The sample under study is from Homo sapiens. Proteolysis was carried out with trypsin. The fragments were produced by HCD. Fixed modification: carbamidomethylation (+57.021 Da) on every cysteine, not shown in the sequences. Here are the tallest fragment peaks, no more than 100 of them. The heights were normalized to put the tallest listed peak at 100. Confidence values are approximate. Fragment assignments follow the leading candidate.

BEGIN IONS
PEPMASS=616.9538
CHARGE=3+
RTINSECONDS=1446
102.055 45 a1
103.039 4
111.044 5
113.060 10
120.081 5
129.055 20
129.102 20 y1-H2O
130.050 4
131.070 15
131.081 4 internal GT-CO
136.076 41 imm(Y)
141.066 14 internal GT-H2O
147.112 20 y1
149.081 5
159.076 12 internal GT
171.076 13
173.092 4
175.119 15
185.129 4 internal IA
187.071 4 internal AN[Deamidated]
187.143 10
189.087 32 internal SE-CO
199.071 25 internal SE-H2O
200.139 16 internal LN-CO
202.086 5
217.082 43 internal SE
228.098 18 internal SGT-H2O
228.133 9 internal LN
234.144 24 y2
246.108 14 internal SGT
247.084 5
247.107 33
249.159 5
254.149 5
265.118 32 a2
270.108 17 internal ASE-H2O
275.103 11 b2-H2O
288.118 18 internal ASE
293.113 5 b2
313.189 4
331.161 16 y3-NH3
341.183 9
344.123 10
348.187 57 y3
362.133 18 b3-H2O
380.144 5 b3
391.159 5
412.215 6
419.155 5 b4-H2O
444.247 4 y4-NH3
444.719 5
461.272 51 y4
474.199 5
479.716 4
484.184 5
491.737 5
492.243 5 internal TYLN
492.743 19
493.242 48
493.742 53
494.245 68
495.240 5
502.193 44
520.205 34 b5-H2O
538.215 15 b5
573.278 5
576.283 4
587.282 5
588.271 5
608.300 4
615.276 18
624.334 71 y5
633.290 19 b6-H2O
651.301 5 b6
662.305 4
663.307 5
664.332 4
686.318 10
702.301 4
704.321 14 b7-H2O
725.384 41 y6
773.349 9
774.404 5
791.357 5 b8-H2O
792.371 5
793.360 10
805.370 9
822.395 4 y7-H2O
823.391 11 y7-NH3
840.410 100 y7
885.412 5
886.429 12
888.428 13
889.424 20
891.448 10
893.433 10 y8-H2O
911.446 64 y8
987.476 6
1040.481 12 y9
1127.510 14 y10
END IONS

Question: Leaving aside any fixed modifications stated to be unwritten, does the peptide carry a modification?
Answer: Yes. The peptide carries the following: deamidation on N11.

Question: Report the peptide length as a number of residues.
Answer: Length: 17 residues.

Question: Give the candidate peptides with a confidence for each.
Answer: EYSGTIASEAN[Deamidated]TYLNSK, 99%

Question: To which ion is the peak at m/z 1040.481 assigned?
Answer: The signal at m/z 1040.481 corresponds to y9, namely the last 9 residues (EANTYLNSK), charge 1+.

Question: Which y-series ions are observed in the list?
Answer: y1, y2, y3, y4, y5, y6, y7, y8, y9 and y10.

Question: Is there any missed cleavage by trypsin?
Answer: No missed cleavages.